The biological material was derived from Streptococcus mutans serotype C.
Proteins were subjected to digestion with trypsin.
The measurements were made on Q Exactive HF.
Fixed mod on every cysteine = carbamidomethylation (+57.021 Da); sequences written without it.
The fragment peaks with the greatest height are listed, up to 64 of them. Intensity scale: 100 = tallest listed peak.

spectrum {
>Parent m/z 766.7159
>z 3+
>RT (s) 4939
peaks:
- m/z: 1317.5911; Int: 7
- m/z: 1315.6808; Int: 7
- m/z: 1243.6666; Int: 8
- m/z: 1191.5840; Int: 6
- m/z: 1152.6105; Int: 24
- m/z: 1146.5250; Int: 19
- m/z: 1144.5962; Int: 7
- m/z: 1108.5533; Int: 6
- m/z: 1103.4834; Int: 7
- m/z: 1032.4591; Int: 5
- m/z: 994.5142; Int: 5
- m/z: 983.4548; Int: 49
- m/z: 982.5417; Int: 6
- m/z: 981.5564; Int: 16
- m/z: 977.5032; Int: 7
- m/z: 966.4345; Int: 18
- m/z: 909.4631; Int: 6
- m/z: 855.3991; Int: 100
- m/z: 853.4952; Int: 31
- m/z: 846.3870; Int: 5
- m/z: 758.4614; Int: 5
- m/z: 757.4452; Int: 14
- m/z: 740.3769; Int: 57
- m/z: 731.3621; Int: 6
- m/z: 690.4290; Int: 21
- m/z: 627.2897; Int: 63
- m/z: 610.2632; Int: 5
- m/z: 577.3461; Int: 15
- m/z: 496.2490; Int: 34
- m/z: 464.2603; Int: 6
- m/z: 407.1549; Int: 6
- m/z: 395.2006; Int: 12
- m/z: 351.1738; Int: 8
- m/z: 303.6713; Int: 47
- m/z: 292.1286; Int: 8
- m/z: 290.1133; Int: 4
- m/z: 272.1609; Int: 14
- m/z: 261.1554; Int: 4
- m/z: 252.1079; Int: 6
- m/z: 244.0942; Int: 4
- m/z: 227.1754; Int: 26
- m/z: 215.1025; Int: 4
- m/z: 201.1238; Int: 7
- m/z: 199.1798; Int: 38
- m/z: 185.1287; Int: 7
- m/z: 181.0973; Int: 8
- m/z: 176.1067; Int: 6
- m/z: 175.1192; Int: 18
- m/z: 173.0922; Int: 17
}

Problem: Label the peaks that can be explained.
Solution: 855.3991 is y7+; 627.2897 is y5+; 740.3769 is y6+; 983.4548 is y8+; 199.1798 is a2+; 496.2490 is y4+; 853.4952 is b7+; 227.1754 is b2+; 1152.6105 is b10+; 690.4290 is b6+; 1146.5250 is y9+; 175.1192 is y1+; 966.4345 is y8-NH3+; 981.5564 is b8+; 577.3461 is b5+; 395.2006 is y3+; 292.1286 is int YQ; 1315.6808 is b11+; 1317.5911 is y11+; 464.2603 is int LVNH; 252.1079 is int NH; 407.1549 is int YQD; 610.2632 is y5-NH3+; 244.0942 is int QD

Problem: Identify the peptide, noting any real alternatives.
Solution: LLVNHLYQGNYQDIMTGYR
Reliability: 99%

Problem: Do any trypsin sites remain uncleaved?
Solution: No missed cleavages.

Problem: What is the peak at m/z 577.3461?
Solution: m/z 577.3461, ion b5+, the first 5 residues (LLVNH), charge 1+.

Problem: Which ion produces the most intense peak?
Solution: The peak at m/z 855.3991 comes from y7+, that is, the last 7 residues (DIMTGYR), charge 1+.

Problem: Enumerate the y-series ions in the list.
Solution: y1, y3, y4, y5, y6, y7, y8, y9 and y11.